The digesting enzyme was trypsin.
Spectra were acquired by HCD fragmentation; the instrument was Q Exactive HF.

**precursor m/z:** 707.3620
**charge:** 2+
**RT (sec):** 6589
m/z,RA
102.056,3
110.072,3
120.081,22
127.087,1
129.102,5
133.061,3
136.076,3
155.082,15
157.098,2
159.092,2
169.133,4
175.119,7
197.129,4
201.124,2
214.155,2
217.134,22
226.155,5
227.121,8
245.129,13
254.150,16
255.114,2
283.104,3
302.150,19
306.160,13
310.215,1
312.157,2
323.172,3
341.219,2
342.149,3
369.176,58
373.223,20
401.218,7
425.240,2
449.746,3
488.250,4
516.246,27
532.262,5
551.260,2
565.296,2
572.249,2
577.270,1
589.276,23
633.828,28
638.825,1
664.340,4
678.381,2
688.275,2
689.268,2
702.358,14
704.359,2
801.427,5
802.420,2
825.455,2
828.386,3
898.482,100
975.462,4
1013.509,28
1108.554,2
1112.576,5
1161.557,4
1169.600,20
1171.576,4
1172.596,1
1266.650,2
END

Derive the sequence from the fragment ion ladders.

Converting the precursor at m/z 707.3620 (2+) to neutral mass gives 1412.709 Da.

y series, read from the C-terminus, beginning at water plus a proton (19.018):
y1 175.119: +156.101 = R
y2 306.160: +131.041 = M
y? 589.276: +283.116 = a gap consistent with P + W
y? 702.358: +113.082 = L/I
y? 801.427: +99.069 = V
y? 898.482: +97.055 = P
y? 1013.509: +115.027 = D
y? 1112.576: +99.067 = V
y? 1169.600: +57.024 = G
y? 1266.650: +97.050 = P
Mass difference, last y ion to MH+: 147.07 = F

b series from the N-terminal end, starting value H+ (1.007):
b2 245.129: +244.122 = a gap consistent with F + P, or L/I + M
b3 302.150: +57.021 = G
b4 401.218: +99.068 = V
b5 516.246: +115.028 = D
b? 825.455: +309.209 = a gap (residues unknown)

Combined: FPGVDPVL[gap 283.116]MR. These steps give only the mass of each gap. Mass does not tell L from I, so L stands for either.

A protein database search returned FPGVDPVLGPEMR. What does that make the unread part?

283.116: GPE, 283.117 by calculation
The whole peptide comes to 1412.712 Da, against 1412.709 measured.

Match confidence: firm, 99%
Explained peaks: 102.056 = E immonium | 120.081 = F immonium | 127.087 = internal PG-CO | 129.102 = internal GV-CO | 155.082 = internal PG | 157.098 = internal GV | 169.133 = internal PV-CO | 175.119 = y1 | 197.129 = internal PV | 217.134 = a2 | 245.129 = b2 | 254.150 = internal PGV | 302.150 = b3 | 306.160 = y2 | 310.215 = internal PVL | 312.157 = internal VDP | 369.176 = internal PGVD | 373.223 = a4 | 401.218 = b4 | 425.240 = internal DPVL | 449.746 = y8^2+ | 488.250 = a5 | 516.246 = b5 | 565.296 = internal PGVDPV | 572.249 = y5-NH3 | 589.276 = y5 | 633.828 = y12^2+ | 702.358 = y6 | 801.427 = y7 | 825.455 = b8 | 898.482 = y8 | 1013.509 = y9 | 1112.576 = y10 | 1169.600 = y11 | 1266.650 = y12